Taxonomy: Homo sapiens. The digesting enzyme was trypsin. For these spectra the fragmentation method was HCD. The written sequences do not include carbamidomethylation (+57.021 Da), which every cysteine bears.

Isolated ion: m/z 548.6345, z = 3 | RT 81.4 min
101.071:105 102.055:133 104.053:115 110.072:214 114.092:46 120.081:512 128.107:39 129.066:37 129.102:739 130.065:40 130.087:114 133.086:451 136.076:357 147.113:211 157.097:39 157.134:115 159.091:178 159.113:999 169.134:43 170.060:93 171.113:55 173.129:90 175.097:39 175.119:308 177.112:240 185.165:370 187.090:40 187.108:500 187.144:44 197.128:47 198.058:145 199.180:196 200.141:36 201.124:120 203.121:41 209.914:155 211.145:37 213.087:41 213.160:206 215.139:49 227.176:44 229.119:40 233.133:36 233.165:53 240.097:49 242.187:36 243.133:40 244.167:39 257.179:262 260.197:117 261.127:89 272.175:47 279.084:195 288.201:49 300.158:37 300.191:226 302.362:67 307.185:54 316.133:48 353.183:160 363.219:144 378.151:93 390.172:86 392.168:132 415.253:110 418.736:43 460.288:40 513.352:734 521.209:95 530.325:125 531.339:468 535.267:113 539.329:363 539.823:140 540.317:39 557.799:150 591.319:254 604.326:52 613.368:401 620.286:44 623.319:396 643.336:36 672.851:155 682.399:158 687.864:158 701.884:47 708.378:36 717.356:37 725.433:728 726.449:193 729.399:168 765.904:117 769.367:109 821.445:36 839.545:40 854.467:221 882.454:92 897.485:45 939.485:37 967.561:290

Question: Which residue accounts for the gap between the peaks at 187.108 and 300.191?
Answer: Gap of 113.083 observed, consistent with residue mass 113.084 for leucine or isoleucine (L/I).

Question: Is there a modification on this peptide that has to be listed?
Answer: Yes, this peptide carries oxidation on M6.

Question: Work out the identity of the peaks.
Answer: 175.119 = y1, 288.201 = y2, 513.352 = y4, 257.179 = y4(2+), 725.433 = y6, 363.219 = y6(2+), 854.467 = y7, 967.561 = y8, 557.799 = y9(2+), 623.319 = y10(2+), 672.851 = y11(2+), 729.399 = y12(2+), 187.108 = b2, 300.191 = b3, 200.141 = y3-NH3(2+), 418.736 = y7-H2O(2+), 591.319 = y10-CH4SO(2+), 159.113 = a2, 378.151 = internal VMM[+15.9949], 390.172 = internal M[+15.9949]LE, 392.168 = internal MM[+15.9949]L, 521.209 = internal MM[+15.9949]LE, 102.055 = E immonium, 104.053 = M immonium

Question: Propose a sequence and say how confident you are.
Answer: SVLVMM[+15.9949]LEPDPKLR
Match probability: 95%
Competing matches: none

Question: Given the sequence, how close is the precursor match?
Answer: The theoretical value, m/z 548.6335, yields a relative error of +1.8 ppm.